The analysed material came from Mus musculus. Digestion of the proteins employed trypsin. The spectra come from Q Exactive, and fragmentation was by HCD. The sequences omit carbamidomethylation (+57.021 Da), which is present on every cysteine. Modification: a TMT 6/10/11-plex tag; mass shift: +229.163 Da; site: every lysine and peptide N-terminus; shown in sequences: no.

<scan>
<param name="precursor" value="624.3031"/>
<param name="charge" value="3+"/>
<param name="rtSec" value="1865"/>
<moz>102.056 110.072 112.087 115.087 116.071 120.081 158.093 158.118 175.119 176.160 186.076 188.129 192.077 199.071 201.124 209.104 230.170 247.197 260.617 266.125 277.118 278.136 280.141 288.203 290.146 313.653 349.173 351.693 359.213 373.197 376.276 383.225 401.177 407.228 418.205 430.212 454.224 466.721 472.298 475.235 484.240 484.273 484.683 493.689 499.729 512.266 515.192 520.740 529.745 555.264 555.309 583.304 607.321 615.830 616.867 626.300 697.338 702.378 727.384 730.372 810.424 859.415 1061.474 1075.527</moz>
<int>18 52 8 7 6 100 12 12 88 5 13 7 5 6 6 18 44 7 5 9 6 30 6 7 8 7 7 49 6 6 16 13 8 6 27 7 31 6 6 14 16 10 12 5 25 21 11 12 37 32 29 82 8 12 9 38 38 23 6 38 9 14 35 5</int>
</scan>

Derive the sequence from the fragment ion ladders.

Precursor m/z 624.3031 at 3+ works out to 1869.887 Da neutral mass.

y ions in order from the C-terminus, measured from water plus a proton (19.018):
y1 175.119: +156.101 = R
y2 290.146: +115.027 = D
y3 418.205: +128.059 = Q
y4 555.264: +137.059 = H
y5 626.300: +71.036 = A
y6 697.338: +71.038 = A
y7 810.424: +113.086 = L/I
From: last y ion; to: whole peptide (MH+); difference: 1060.47 = residues left unassigned

Starting from a proton (1.007), the b series reads from the N-terminus:
b1 383.225: +382.218 = H(+15.99) with the terminal +229.16
b2 512.266: +129.041 = E
b3 583.304: +71.038 = A
b4 730.372: +147.068 = F
b5 859.415: +129.043 = E
b7 1061.474: +202.059 = a gap consistent with A + M, or D + S

Putting the steps together: H[+15.9949]EAFE<gap 202.059>LAAHQDR. This is not a full sequence. L is written for L/I.

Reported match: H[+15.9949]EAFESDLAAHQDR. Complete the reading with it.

202.059 Da is SD, whose residues add up to 202.059.
Whole peptide: calculated 1869.881 Da, measured 1869.887.

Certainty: 90%
Peak identities: 175.119 -> y1+ | 290.146 -> y2+ | 418.205 -> y3+ | 555.264 -> y4+ | 278.136 -> y4++ | 626.300 -> y5+ | 313.653 -> y5++ | 697.338 -> y6+ | 349.173 -> y6++ | 810.424 -> y7+ | 383.225 -> b1+ | 512.266 -> b2+ | 583.304 -> b3+ | 730.372 -> b4+ | 859.415 -> b5+ | 430.212 -> b5++ | 1061.474 -> b7+ | 158.093 -> y1-NH3+ | 401.177 -> y3-NH3+ | 454.224 -> y8-H2O++ | 484.273 -> a2+ | 555.309 -> a3+ | 702.378 -> a4+ | 209.104 -> int. AH | 266.125 -> int. HQ | 277.118 -> int. FE | 280.141 -> int. AAH | 102.056 -> imm(E) | 110.072 -> imm(H) | 112.087 -> imm(R-NH3) | 120.081 -> imm(F) | 230.170 -> intact tag